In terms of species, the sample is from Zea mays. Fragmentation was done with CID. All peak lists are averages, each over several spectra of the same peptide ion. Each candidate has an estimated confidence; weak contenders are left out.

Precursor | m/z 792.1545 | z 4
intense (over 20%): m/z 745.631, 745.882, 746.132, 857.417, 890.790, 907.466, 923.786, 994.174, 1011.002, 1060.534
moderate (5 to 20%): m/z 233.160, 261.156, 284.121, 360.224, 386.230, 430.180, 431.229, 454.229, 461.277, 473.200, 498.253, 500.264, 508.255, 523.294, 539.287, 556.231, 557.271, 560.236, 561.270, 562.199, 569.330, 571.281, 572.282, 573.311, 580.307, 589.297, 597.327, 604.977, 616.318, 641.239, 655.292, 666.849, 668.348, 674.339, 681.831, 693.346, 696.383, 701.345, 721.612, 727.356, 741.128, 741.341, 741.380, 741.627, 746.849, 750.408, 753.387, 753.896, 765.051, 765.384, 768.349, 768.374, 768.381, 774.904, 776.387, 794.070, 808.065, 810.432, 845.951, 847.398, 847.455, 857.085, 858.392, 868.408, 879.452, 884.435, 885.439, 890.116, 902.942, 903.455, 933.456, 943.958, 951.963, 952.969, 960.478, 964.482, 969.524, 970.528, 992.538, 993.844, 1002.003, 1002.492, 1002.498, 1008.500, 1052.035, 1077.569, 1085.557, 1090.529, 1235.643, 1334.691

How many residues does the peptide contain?
The peptide has 29 residues.

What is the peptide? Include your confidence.
GEPLTVFELHDDGHIDLTVIGPHLEAGQR (almost certain)

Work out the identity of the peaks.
{"746.132": "y27 4+ 2nd isotope", "745.882": "y27 4+ isotope", "745.631": "y27 4+", "994.174": "y27 3+ isotope", "857.417": "y23 3+ isotope", "1060.534": "y10-NH3", "923.786": "y25 3+", "907.466": "y8", "964.482": "y9", "810.432": "y7", "765.384": "y21 3+ isotope", "539.287": "y10 2+", "1077.569": "y10", "857.085": "y23 3+", "993.844": "y27 3+", "753.896": "y14 2+ isotope", "498.253": "b5", "1334.691": "y24 2+", "727.356": "y20 3+", "454.229": "y8 2+", "890.116": "y24 3+", "461.277": "internal-LTVF", "597.327": "b6", "1090.529": "y20 2+", "753.387": "y14 2+", "765.051": "y21 3+", "604.977": "y17 3+", "808.065": "y22 3+", "580.307": "y11-NH3 2+", "569.330": "a6", "431.229": "y4", "284.121": "b3"}